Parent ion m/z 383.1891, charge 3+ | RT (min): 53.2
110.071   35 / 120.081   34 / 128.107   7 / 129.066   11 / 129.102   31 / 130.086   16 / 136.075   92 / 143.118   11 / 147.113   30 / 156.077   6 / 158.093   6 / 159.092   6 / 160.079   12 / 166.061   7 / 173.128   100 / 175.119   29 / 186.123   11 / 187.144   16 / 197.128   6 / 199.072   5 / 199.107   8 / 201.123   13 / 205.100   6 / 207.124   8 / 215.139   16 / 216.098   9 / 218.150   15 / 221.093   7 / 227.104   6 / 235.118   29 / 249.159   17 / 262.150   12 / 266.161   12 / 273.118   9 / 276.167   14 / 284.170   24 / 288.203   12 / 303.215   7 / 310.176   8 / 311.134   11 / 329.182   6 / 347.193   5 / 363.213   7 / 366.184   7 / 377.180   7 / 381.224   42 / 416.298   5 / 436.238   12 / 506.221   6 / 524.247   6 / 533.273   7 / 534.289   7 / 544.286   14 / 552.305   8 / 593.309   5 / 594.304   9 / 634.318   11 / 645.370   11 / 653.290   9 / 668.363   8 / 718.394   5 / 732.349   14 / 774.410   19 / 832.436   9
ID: SLTNGMYPHK
Conf.: 99%
Elemental formula: C50H78N14O15S
Precursor mass error: -3.2 ppm
Backbone bonds with an ion: 6 of 9
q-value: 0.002
From protein: Large ribosomal subunit protein eL6 (Rpl6, P47911)
Position in protein: 284-293
Observed mass: 1146.545 Da
Peptide ends: one end was not made by the enzyme
Order not shown by the fragments: S1-L2, T3-N4, G5-M6
Fragment matches:
110.071   35 [imm H] / 120.081   34 [?] / 128.107   7 [?] / 129.066   11 [?] / 129.102   31 [y(1)-H2O+] / 130.086   16 [y(1)-NH3+] / 136.075   92 [imm Y] / 143.118   11 [?] / 147.113   30 [y(1)+] / 156.077   6 [?] / 158.093   6 [?] / 159.092   6 [?] / 160.079   12 [?] / 166.061   7 [?] / 173.128   100 [a(2)+] / 175.119   29 [?] / 186.123   11 [?] / 187.144   16 [int(LT-CO)] / 197.128   6 [int(LT-H2O)] / 199.072   5 [?] / 199.107   8 [?] / 201.123   13 [b(2)+] / 205.100   6 [?] / 207.124   8 [int(PH-CO)] / 215.139   16 [int(LT)] / 216.098   9 [int(TN)] / 218.150   15 [?] / 221.093   7 [?] / 227.104   6 [?] / 235.118   29 [int(PH)] / 249.159   17 [?] / 262.150   12 [?] / 266.161   12 [y(2)-H2O+] / 273.118   9 [int(TNG)] / 276.167   14 [?] / 284.170   24 [y(2)+] / 288.203   12 [?] / 303.215   7 [?] / 310.176   8 [?] / 311.134   11 [?] / 329.182   6 [int(LTN)] / 347.193   5 [?] / 363.213   7 [y(3)-H2O+] / 366.184   7 [?] / 377.180   7 [?] / 381.224   42 [y(3)+] / 416.298   5 [?] / 436.238   12 [?] / 506.221   6 [?] / 524.247   6 [?] / 533.273   7 [?] / 534.289   7 [?] / 544.286   14 [y(4)+] / 552.305   8 [?] / 593.309   5 [?] / 594.304   9 [?] / 634.318   11 [?] / 645.370   11 [?] / 653.290   9 [?] / 668.363   8 [?] / 718.394   5 [?] / 732.349   14 [y(6)+] / 774.410   19 [?] / 832.436   9 [?]

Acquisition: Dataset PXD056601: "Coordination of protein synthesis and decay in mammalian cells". The sample was taken from Mus musculus. Proteins were digested with trypsin. Fragmentation: HCD; instrument: Orbitrap Exploris 480.